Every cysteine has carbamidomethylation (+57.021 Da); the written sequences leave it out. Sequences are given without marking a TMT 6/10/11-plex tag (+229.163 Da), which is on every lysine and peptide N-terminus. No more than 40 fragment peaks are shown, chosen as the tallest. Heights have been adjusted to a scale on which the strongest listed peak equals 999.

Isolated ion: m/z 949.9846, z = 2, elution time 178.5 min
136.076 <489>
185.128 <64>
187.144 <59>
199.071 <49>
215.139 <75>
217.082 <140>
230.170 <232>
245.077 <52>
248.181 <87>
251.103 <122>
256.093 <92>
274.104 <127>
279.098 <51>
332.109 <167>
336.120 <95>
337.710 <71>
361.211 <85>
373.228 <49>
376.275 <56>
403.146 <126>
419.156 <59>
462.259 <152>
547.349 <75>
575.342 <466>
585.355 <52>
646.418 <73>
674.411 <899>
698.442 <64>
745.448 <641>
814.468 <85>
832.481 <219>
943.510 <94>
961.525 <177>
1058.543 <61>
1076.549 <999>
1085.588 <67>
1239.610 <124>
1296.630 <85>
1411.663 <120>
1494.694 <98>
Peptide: MTLVASEDYGDTLAAI (99%)
Mods: only the fixed ones
Monoisotopic mass: 1897.9546 Da
Precursor error: +0.0 ppm
Matched intensity: 93%
Source protein: Spectrin alpha chain, non-erythrocytic 1 (SPTAN1, Q13813)
Taxon: Homo sapiens
Precursor neutral mass: 1897.955 Da
Assignments: 136.076: Imm-Y, 185.128: y2-H2O, 187.144: int(TL-CO), 199.071: int(SE-H2O), 215.139: int(TL), 217.082: int(SE), 230.170: intact tag, 245.077: int(ED), 251.103: int(DY-CO), 256.093: int(GDT-H2O), 274.104: int(GDT), 279.098: int(DY), 332.109: int(SED), 336.120: int(DYG), 361.211: b1, 403.146: int(ASED), 462.259: b2, 547.349: a3, 575.342: b3, 646.418: a4, 674.411: b4, 745.448: b5, 814.468: b6-H2O, 832.481: b6, 943.510: b7-H2O, 961.525: b7, 1058.543: b8-H2O, 1076.549: b8, 1239.610: b9, 1296.630: b10, 1411.663: b11, 1494.694: b12-H2O

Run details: This sample is of Homo sapiens origin. Conditions of this sample: material: lung tissue; clinical group: never-smoker lung adenocarcinoma without EGFR or ALK alteration; extract: tryptic peptides, high-pH reversed-phase fraction, global proteome; fraction: 11. The protease here was trypsin. Fragmentation: HCD; instrument: Q Exactive.